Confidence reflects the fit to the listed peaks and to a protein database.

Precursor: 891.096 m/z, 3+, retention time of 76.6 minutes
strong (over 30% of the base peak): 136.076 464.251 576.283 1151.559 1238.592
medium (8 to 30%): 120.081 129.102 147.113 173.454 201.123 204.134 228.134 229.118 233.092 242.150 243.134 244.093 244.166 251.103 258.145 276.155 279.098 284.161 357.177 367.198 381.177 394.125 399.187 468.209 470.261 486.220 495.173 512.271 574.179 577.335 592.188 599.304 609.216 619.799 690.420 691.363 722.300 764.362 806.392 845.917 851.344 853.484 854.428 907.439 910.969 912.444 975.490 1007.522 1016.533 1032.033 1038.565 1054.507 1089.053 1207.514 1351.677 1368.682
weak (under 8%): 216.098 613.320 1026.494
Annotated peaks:
immonium F: 120.081
y1-H2O: 129.102
immonium Y: 136.076
y1: 147.113
LS internal: 201.123
TN internal: 216.098
NI internal: 228.134
DI internal: 229.118
IQ internal: 242.150
IE internal: 243.134
QD internal: 244.093
a2: 251.103
y2-H2O: 258.145
y2: 276.155
b2: 279.098
NIE internal: 357.177
b3: 394.125
NIEI internal: 470.261
EIQD internal: 486.220
b4: 495.173
y10^2: 576.283
b5-NH3: 592.188
b5: 609.216
y11^2: 619.799
y6: 691.363
b6: 722.300
y7: 806.392
y15-NH3^2: 845.917
b7: 851.344
y15^2: 854.428
y8: 907.439
y16^2: 910.969
y17^2: 975.490
y18^2: 1032.033
y9: 1054.507
y19^2: 1089.053
y10: 1151.559
b10: 1207.514
y11: 1238.592
y12: 1351.677
Best candidate: YDDTNIEIQDILSPFTDSKAEEK (0.99)
Modifications: none; Calculated mass: 2670.2548 Da; Explained intensity: 67%; Protein: CRISPR-associated protein Cas7 (SMUL_1142, A0AA86DXU5); Protein's organism: Sulfurospirillum multivorans; Observed mass: 2670.266 Da

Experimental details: Organisms in this study: Sulfurospirillum multivorans and Sulfurospirillum cavolei NBRC 109482. Conditions of this sample: material: cells; extract: crude extract, short SDS gel cleanup. The enzyme used for digestion was trypsin. The instrument in this experiment was Orbitrap Fusion; ions were fragmented by HCD.